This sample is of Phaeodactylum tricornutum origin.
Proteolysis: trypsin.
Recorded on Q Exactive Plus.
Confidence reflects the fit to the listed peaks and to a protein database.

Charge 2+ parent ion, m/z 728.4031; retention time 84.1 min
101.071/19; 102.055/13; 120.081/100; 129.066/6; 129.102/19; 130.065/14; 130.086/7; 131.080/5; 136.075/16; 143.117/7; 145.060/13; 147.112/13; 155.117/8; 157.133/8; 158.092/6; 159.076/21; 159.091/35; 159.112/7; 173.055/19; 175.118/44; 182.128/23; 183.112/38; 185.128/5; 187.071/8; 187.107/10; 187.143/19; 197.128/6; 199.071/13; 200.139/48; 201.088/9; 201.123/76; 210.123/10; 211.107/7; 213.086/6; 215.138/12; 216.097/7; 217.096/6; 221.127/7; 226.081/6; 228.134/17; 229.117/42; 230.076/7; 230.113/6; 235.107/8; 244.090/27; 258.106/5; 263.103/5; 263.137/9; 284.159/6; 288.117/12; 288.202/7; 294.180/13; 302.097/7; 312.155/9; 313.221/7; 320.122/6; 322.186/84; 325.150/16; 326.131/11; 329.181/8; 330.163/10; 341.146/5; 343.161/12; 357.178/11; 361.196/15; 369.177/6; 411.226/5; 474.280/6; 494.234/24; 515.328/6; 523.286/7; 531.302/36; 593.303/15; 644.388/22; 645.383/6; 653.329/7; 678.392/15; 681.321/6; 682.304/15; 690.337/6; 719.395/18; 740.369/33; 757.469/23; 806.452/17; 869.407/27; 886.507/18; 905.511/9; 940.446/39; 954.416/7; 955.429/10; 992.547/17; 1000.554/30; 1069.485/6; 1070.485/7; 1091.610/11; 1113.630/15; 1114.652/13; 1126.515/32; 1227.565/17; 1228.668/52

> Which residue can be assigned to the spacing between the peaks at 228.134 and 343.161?
Spacing 115.027 -> aspartate (D), residue mass 115.027.

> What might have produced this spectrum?
QVDLNELLGLWR (confident)

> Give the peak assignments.
101.071 -> a1; 102.055 -> imm E; 158.092 -> y1-NH3; 159.091 -> imm W; 175.118 -> y1; 200.139 -> a2; 210.123 -> b2-H2O; 211.107 -> b2-NH3; 228.134 -> b2; 325.150 -> b3-H2O; 326.131 -> b3-NH3; 343.161 -> b3; 357.178 -> int LNE; 361.196 -> y2; 474.280 -> y3; 531.302 -> y4; 644.388 -> y5; 681.321 -> b6-H2O; 682.304 -> b6-NH3; 719.395 -> prec-H2O^2; 757.469 -> y6; 886.507 -> y7; 1000.554 -> y8; 1113.630 -> y9; 1228.668 -> y10

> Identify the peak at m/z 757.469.
m/z 757.469 corresponds to y6, i.e. the last 6 residues (LLGLWR), charge 1+.

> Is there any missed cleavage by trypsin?
Missed cleavages: none.

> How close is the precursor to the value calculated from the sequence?
m/z calculated: 728.4014. Resulting error: +2.4 ppm.

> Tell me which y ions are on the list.
y1, y2, y3, y4, y5, y6, y7, y8, y9 and y10.